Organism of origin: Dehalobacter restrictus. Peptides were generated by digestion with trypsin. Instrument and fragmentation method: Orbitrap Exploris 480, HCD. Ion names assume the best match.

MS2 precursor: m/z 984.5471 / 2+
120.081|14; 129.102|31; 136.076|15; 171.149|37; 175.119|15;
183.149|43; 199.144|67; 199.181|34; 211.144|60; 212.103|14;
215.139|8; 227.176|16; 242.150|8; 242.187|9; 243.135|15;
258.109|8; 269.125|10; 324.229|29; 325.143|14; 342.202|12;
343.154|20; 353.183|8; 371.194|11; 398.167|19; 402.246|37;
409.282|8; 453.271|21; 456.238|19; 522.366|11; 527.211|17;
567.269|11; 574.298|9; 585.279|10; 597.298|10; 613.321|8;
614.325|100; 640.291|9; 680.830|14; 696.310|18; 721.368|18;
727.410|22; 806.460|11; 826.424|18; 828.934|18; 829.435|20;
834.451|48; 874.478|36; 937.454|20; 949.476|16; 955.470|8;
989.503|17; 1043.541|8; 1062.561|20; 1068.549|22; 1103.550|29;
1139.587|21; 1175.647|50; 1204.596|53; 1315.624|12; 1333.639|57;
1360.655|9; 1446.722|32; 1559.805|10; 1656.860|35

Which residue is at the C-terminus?
R, arginine.

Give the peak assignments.
175.119 y1 +R | 402.246 y3 +LN | 614.325 y5 +PD | 727.410 y6 +L | 874.478 y7 +F | 989.503 y8 +D | 1103.550 y9 +N | 1204.596 y10 +T | 1333.639 y11 +E | 1446.722 y12 +L | 1559.805 y13 +L | 1656.860 y14 +P | 828.934 y14^2 | 199.144 b2 +VV | 409.282 b4 +LP | 522.366 b5 +L | 597.298 y5-NH3 | 1315.624 y11-H2O | 171.149 a2 | 183.149 internal LP-CO | 199.181 internal LL-CO | 211.144 internal LP | 215.139 internal LE-CO | 227.176 internal LL | 243.135 internal LE | 324.229 internal LPL | 453.271 internal PLLE | 120.081 imm. F | 829.435 y14^2+i

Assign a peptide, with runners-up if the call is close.
VVLPLLETNDFLPDLNR (99%)

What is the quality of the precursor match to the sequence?
Error in ppm: +3.5 (calculated m/z 984.5437).

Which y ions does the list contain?
y1, y3, y5, y6, y7, y8, y9, y10, y11, y12, y13 and y14.

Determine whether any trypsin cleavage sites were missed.
Zero.